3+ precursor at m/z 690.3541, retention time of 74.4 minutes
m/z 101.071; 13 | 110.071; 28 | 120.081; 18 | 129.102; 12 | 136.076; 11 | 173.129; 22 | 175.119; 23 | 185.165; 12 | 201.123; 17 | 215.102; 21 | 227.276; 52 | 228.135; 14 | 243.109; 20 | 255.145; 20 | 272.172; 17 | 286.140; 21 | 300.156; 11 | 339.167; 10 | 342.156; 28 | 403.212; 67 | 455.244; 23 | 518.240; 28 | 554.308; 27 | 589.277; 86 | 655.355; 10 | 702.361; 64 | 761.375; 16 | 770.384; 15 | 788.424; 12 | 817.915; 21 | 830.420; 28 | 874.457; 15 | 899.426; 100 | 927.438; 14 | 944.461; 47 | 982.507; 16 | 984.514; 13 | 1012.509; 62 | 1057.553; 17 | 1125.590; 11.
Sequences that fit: {"GFHLVTDEILNQLADMPR": "99%"}
Molecular formula: C91H145N25O28S | Monoisotopic mass: 2068.0412 Da | Matched intensity: 81% | Backbone bonds with an ion: 15 of 17 | Measured neutral mass: 2068.040 Da | Stretches of unproven order: G1-H3
Assignments:
m/z 101.071; 13 <imm. Q> | 110.071; 28 <imm. H> | 120.081; 18 <imm. F> | 129.102; 12 <?> | 136.076; 11 <?> | 173.129; 22 <internal-VT-CO> | 175.119; 23 <y1> | 185.165; 12 <?> | 201.123; 17 <internal-VT> | 215.102; 21 <?> | 227.276; 52 <?> | 228.135; 14 <internal-LN> | 243.109; 20 <internal-NQ> | 255.145; 20 <y2-NH3> | 272.172; 17 <y2> | 286.140; 21 <y5-H2O^2> | 300.156; 11 <internal-LAD> | 339.167; 10 <?> | 342.156; 28 <b3> | 403.212; 67 <y3> | 455.244; 23 <b4> | 518.240; 28 <y4> | 554.308; 27 <b5> | 589.277; 86 <y5> | 655.355; 10 <b6> | 702.361; 64 <y6> | 761.375; 16 <?> | 770.384; 15 <b7> | 788.424; 12 <?> | 817.915; 21 <?> | 830.420; 28 <y7> | 874.457; 15 <?> | 899.426; 100 <b8> | 927.438; 14 <y8-NH3> | 944.461; 47 <y8> | 982.507; 16 <?> | 984.514; 13 <a9> | 1012.509; 62 <b9> | 1057.553; 17 <y9> | 1125.590; 11 <b10>.

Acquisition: The protease here was trypsin. Fragmentation used: HCD.